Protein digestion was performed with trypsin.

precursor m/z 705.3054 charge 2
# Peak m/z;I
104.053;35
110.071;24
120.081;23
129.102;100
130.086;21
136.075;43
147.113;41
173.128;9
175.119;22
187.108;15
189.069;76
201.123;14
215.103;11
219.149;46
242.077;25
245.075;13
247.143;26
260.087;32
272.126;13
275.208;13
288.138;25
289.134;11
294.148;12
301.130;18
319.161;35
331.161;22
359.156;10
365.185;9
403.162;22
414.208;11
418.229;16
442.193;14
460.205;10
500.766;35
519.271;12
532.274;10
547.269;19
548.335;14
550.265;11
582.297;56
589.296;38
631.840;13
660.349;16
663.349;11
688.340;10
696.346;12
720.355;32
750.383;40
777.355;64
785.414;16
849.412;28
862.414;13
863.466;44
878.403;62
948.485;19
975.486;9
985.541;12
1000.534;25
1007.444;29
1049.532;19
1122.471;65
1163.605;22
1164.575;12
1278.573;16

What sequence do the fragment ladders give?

Precursor (2+) at m/z 705.3054: neutral mass 1408.596 Da.

y-ion series, C-terminus onward, starting at 19.018 (water plus a proton):
y1 147.113: +128.095 = K
y3 319.161: +172.048 = a gap that could be D + G
y4 418.229: +99.068 = V
y5 532.274: +114.045 = N
y6 589.296: +57.022 = G
y8 777.355: +188.059 = a gap that could be G + M
y9 878.403: +101.048 = T
y10 1007.444: +129.041 = E
y11 1122.471: +115.027 = D
y ion 1278.573: +156.102 = a gap that could be R, or G + V
End of the y ladder to MH+: 131.03 = M

Stepping through the b ions from the N-terminus, beginning from a proton (1.007):
b2 189.069: +188.062 = a gap that could be G + M, or S + T
b3 288.138: +99.069 = V
b4 403.162: +115.024 = D

Given the precursor mass, the b ion at 189.069 and the y ion at 1278.573 break bonds that are 57.03 apart: G

Result: MGVDET[gap 188.059]GNV[gap 172.048]K, incomplete where a mass is shown.

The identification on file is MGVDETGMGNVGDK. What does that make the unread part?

GM weighs 188.062, for the gap of 188.059.
GD weighs 172.048, for the gap of 172.048.
Total: 1408.596 Da calculated, 1408.596 Da from the precursor.

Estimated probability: 0.99
Annotation: 147.11 y1 | 319.16 y3 | 418.23 y4 | 532.27 y5 | 589.30 y6 | 777.36 y8 | 878.40 y9 | 1007.44 y10 | 1122.47 y11 | 1278.57 y13 | 189.07 b2 | 288.14 b3 | 403.16 b4 | 129.10 y1-H2O | 130.09 y1-NH3 | 272.13 GVD internal | 104.05 imm(M)
Probable second peptide in the scan: FVYHLSDLC(+57.02)KK (2+, m/z 705.37): 247.14 b2 | 275.21 y2 | 547.27 b4 | 660.35 b5 | 663.35 y5 | 750.38 y6 | 862.41 b7 | 863.47 y7 | 975.49 b8